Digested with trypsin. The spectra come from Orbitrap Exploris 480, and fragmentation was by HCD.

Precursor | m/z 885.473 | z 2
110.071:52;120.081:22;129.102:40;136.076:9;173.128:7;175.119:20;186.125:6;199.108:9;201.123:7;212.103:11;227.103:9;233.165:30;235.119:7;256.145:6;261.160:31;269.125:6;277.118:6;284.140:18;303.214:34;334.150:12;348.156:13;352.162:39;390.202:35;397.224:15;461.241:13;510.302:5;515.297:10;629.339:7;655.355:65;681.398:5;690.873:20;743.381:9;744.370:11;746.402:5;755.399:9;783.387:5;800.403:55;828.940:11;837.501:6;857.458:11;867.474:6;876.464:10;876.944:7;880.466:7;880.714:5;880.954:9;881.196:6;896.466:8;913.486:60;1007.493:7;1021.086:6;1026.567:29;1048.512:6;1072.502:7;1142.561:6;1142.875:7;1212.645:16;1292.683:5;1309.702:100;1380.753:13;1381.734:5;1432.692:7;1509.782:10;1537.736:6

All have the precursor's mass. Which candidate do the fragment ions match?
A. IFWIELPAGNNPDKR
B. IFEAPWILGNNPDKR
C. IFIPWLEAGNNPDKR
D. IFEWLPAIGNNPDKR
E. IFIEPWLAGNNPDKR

It's B: IFEAPWILGNNPDKR.

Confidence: 99%
Annotation: 120.08 immonium F | 175.12 y1+ | 212.10 internal NP | 233.17 a2+ | 256.15 internal PW-CO | 261.16 b2+ | 277.12 internal FE | 284.14 internal PW | 303.21 y2+ | 348.16 internal FEA | 390.20 b3+ | 397.22 internal PWI | 461.24 b4+ | 515.30 y4+ | 629.34 y5+ | 655.36 y11++ | 690.87 y12++ | 743.38 y6+ | 744.37 b6+ | 755.40 y13++ | 800.40 y7+ | 857.46 b7+ | 876.46 precursor-H2O++ | 896.47 y8-NH3+ | 913.49 y8+ | 1026.57 y9+ | 1212.65 y10+ | 1292.68 y11-NH3+ | 1309.70 y11+ | 1380.75 y12+ | 1509.78 y13+